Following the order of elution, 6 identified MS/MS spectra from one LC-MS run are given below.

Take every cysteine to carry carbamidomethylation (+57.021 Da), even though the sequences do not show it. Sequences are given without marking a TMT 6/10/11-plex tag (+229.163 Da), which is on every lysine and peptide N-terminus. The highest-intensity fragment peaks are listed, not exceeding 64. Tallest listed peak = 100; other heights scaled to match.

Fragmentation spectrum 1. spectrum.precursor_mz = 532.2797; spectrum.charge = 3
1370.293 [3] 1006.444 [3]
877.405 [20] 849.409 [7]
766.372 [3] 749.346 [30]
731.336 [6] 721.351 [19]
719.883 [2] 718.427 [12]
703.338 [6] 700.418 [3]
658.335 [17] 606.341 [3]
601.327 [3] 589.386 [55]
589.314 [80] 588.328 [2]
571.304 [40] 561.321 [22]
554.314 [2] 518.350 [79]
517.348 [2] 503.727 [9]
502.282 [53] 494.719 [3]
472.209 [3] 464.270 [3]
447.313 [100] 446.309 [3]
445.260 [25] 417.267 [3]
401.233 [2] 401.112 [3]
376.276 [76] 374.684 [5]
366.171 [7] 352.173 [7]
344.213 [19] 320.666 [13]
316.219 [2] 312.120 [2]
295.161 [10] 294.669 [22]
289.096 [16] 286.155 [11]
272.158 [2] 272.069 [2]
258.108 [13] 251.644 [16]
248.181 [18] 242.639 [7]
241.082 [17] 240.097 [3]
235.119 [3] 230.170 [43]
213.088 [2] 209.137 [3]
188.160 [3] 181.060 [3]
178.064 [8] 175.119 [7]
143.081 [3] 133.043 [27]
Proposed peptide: NTGSCQEAAAK - 99%
Chemical formula: C59[13C]8H113N17[15N]2O23S; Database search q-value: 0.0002; From protein: Serine palmitoyltransferase 2 (SPTLC2, O15270)
Annotated peaks: 376.276 y1+, 447.313 y2+, 518.350 y3+, 589.386 y4+, 718.427 y5+, 344.213 b1+, 445.260 b2+, 502.282 b3+, 589.314 b4+, 749.346 b5+, 877.405 b6+, 1006.444 b7+, 700.418 y5-H2O+, 571.304 b4-H2O+, 731.336 b5-H2O+, 316.219 a1+, 417.267 a2+, 561.321 a4+, 721.351 a5+, 849.409 a6+, 143.081 int. AA, 240.097 int. QE-H2O, 258.108 int. QE, 289.096 int. CQ, 133.043 immonium C(cam), 230.170 intact tag

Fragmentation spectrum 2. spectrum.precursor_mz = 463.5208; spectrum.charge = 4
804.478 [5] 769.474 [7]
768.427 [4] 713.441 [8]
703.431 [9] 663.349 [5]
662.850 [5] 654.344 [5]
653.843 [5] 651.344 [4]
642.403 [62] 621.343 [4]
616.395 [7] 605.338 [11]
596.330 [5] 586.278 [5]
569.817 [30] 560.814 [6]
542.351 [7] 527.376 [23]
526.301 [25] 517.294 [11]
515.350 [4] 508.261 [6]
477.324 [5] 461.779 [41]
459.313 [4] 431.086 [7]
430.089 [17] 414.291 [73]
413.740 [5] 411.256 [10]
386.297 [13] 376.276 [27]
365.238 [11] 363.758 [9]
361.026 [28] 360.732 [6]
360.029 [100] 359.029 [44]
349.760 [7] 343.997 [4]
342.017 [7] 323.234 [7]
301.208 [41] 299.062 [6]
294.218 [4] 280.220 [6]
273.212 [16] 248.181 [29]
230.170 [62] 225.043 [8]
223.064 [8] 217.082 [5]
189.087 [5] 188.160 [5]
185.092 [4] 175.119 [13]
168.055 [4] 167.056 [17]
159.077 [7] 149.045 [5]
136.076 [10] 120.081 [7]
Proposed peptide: ALLDASETTSTRK - 98%
Chemical formula: C73[13C]8H141N19[15N]2O27; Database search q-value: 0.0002; From protein: E3 ubiquitin/ISG15 ligase TRIM25 (TRIM25, Q14258)
Annotated peaks: 376.276 y1+, 360.732 y4++, 411.256 y5++, 461.779 y6++, 526.301 y7++, 569.817 y8++, 605.338 y9++, 662.850 y10++, 301.208 b1+, 414.291 b2+, 527.376 b3+, 642.403 b4+, 713.441 b5+, 515.350 y2-NH3+, 616.395 y3-NH3+, 703.431 y4-NH3+, 804.478 y5-NH3+, 517.294 y7-H2O++, 560.814 y8-H2O++, 596.330 y9-H2O++, 653.843 y10-H2O++, 273.212 a1+, 386.297 a2+, 159.077 int. AS, 189.087 int. TS, 217.082 int. SE, 230.170 intact tag, 654.344 y10-H2O++ isotope, 663.349 y10++ isotope

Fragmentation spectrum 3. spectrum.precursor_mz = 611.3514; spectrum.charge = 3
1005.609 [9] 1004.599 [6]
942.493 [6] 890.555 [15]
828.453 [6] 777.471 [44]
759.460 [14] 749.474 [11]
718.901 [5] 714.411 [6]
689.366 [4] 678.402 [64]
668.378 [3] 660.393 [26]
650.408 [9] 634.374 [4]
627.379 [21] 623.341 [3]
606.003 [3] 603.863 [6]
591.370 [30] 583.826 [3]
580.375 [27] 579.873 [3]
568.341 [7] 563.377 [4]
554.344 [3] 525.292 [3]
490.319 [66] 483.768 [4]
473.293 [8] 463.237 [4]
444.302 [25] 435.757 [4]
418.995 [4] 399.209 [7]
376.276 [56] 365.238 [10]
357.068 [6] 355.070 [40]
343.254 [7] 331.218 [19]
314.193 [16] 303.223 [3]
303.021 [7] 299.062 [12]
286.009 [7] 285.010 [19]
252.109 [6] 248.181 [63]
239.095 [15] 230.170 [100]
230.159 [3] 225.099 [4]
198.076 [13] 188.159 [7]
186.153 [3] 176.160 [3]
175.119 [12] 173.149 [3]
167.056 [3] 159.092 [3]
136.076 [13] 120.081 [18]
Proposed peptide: TLFSVINNSHNK - 99%
Chemical formula: C76[13C]8H136N20[15N]2O23; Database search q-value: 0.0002; From protein: Sister chromatid cohesion protein PDS5 homolog A (PDS5A, Q29RF7)
Annotated peaks: 376.276 y1+, 490.319 y2+, 627.379 y3+, 314.193 y3++, 714.411 y4+, 828.453 y5+, 942.493 y6+, 331.218 b1+, 444.302 b2+, 591.370 b3+, 678.402 b4+, 777.471 b5+, 890.555 b6+, 1004.599 b7+, 473.293 y2-NH3+, 463.237 y6-NH3++, 660.393 b4-H2O+, 759.460 b5-H2O+, 303.223 a1+, 563.377 a3+, 650.408 a4+, 749.474 a5+, 225.099 int. SH, 252.109 int. HN, 120.081 immonium F, 230.170 intact tag

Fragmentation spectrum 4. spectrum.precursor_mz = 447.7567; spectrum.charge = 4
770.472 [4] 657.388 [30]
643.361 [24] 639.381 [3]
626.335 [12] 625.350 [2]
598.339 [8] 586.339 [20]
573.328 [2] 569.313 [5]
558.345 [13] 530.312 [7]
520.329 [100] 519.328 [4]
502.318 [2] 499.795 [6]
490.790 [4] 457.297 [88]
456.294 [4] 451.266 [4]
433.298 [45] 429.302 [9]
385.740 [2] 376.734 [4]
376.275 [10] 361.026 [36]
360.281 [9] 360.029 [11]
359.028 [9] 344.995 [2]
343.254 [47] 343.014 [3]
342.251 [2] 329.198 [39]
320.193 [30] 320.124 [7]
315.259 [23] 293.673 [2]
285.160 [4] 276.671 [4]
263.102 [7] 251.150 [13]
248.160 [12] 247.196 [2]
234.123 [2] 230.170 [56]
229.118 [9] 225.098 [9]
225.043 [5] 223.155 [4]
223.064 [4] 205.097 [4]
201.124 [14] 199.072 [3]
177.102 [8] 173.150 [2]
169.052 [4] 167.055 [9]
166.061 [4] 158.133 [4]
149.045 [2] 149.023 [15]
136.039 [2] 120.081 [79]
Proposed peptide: INEGFDLLHSGK - 99%
Chemical formula: C75[13C]8H132N18[15N]2O23; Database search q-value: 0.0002
Annotated peaks: 376.275 y1+, 433.298 y2+, 520.329 y3+, 657.388 y4+, 329.198 y4++, 770.472 y5+, 385.740 y5++, 499.795 y7++, 573.328 y8++, 343.254 b1+, 457.297 b2+, 586.339 b3+, 643.361 b4+, 502.318 y3-H2O+, 639.381 y4-H2O+, 320.193 y4-H2O++, 376.734 y5-H2O++, 490.790 y7-H2O++, 569.313 b3-NH3+, 625.350 b4-H2O+, 626.335 b4-NH3+, 315.259 a1+, 429.302 a2+, 558.345 a3+, 177.102 int. GF-CO, 201.124 int. DL-CO, 205.097 int. GF, 223.155 int. LH-CO, 225.098 int. HS, 229.118 int. DL, 251.150 int. LH, 263.102 int. FD, 320.124 int. GFD, 451.266 int. LLHS, 120.081 immonium F, 230.170 intact tag

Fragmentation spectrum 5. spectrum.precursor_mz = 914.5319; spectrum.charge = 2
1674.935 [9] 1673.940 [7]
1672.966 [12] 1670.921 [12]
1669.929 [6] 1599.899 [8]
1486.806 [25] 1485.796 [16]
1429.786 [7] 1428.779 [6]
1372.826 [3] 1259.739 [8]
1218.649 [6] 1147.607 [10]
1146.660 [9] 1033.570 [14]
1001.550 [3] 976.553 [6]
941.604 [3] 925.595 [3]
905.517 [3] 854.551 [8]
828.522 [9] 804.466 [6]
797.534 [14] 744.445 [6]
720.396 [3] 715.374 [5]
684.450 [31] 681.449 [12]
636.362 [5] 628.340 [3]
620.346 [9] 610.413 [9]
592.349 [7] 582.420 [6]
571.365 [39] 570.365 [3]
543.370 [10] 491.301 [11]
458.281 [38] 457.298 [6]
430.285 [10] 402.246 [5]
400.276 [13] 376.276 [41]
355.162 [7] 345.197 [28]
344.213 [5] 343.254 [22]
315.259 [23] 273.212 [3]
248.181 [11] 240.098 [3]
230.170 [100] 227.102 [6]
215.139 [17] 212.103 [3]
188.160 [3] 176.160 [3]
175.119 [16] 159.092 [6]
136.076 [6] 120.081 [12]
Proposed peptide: IGPLAFLTASPEQVR - 99%
Chemical formula: C81[13C]4H139N20[15N]O23; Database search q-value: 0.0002; From protein: F-box DNA helicase 1 (FBH1, Q8NFZ0)
Annotated peaks: 175.119 y1+, 402.246 y3+, 628.340 y5+, 715.374 y6+, 1147.607 y10+, 1218.649 y11+, 1428.779 y13+, 1485.796 y14+, 343.254 b1+, 400.276 b2+, 610.413 b4+, 681.449 b5+, 828.522 b6+, 941.604 b7+, 315.259 a1+, 582.420 a4+, 905.517 prec-H2O++, 355.162 int. PEQ, 120.081 immonium F, 230.170 intact tag, 1429.786 y13+ isotope, 1486.806 y14+ isotope

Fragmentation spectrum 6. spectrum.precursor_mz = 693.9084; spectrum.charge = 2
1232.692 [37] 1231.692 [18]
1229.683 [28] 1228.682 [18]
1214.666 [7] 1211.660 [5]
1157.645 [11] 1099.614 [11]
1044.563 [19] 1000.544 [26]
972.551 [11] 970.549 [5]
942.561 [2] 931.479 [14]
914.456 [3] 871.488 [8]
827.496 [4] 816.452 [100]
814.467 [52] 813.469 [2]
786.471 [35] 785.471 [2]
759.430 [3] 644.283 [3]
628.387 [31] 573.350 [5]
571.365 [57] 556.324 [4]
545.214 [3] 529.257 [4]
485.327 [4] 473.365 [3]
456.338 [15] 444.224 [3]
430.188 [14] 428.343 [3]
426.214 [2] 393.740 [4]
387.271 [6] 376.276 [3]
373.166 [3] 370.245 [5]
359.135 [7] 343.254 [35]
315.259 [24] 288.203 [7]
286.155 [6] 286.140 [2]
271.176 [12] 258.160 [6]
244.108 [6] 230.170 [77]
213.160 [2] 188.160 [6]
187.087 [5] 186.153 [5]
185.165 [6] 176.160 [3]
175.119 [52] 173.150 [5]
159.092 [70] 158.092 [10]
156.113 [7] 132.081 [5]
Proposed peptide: LLDGWWVIR - 99%
Chemical formula: C65[13C]4H104N15[15N]O14; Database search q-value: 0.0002
Annotated peaks: 175.119 y1+, 288.203 y2+, 387.271 y3+, 573.350 y4+, 759.430 y5+, 816.452 y6+, 931.479 y7+, 1044.563 y8+, 343.254 b1+, 456.338 b2+, 571.365 b3+, 628.387 b4+, 814.467 b5+, 1000.544 b6+, 1099.614 b7+, 158.092 y1-NH3+, 271.176 y2-NH3+, 370.245 y3-NH3+, 556.324 y4-NH3+, 914.456 y7-NH3+, 315.259 a1+, 428.343 a2+, 786.471 a5+, 972.551 a6+, 185.165 int. VI-CO, 213.160 int. VI, 244.108 int. GW, 258.160 int. WV-CO, 286.140 int. LDG, 286.155 int. WV, 359.135 int. DGW, 373.166 int. WW, 430.188 int. GWW, 529.257 int. GWWV, 545.214 int. DGWW, 159.092 immonium W, 230.170 intact tag

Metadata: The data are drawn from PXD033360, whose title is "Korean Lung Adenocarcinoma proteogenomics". The sample originates from Homo sapiens. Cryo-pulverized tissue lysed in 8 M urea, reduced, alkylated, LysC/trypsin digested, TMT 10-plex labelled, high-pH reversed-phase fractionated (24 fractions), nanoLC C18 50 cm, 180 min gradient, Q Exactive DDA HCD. enzyme=trypsin. Mass spectrometer Q Exactive, fragmentation HCD.